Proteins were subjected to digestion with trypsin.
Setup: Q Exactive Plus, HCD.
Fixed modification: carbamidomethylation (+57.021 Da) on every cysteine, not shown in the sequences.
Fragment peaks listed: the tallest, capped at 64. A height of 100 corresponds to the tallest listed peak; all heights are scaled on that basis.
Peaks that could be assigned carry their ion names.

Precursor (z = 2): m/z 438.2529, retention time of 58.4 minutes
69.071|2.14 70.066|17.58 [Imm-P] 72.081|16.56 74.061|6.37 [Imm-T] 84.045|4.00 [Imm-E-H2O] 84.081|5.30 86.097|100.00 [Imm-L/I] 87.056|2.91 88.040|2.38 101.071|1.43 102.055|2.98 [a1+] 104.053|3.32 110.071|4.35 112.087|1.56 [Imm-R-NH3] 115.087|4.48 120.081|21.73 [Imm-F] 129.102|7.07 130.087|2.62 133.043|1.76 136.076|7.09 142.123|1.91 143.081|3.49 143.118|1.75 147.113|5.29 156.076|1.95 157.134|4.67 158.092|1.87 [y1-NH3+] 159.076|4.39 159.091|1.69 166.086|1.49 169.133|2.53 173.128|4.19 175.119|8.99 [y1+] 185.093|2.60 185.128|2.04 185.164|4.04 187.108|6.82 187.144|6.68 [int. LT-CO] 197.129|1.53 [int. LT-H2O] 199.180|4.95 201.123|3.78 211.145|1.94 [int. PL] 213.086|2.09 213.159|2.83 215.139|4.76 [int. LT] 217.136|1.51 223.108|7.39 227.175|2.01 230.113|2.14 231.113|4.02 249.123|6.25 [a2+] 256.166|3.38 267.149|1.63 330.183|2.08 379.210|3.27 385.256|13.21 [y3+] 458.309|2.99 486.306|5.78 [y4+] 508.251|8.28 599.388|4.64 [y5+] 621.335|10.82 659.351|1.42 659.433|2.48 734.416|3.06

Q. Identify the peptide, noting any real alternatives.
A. EFLTPLR (prob. 95%)

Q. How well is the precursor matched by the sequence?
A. The m/z calculates to 438.2529, so the error is 0.0 ppm.

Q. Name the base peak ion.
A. The m/z 86.097 peak is Imm-L/I, meaning the immonium ion of leucine or isoleucine.